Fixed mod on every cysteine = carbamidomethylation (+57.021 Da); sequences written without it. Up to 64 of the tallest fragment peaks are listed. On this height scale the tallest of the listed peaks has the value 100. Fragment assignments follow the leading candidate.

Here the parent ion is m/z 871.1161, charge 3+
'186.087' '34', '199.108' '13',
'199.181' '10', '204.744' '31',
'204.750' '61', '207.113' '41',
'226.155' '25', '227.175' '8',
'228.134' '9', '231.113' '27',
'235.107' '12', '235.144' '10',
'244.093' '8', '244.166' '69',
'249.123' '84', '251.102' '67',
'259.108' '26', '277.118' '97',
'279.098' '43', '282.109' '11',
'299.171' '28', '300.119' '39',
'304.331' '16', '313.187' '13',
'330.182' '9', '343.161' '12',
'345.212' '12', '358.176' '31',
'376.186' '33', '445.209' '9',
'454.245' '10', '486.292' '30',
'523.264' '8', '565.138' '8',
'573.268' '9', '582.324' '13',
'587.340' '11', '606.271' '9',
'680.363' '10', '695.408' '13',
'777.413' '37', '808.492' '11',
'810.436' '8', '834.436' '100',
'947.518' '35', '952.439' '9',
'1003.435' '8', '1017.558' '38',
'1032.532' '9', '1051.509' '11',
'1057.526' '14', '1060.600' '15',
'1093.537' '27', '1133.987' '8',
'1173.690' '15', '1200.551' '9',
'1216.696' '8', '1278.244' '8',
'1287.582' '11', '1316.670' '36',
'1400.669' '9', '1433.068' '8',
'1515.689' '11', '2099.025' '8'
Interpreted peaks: y2-18 at 226.155, y2 at 244.166, a2 at 249.123, b2-18 at 259.108, b2 at 277.118, y3 at 345.212, b3-18 at 358.176, b3 at 376.186, internal PKDQL at 582.324, y6 at 680.363, internal PKDQLL at 695.408, y7 at 777.413, y8 at 834.436, y9 at 947.518, y10 at 1060.600, y11 at 1173.690
Putative peptide: EFVYTSQDPKDQLLLGPTYATPK
Confidence: 90%
Modified residues: none
Elemental formula: C120H183N27O38
Calculated mass: 2610.3217 Da
Error: +1.8 ppm
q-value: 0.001

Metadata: Enzyme used for proteolysis: trypsin. The mass spectrometer used for acquisition was Q Exactive.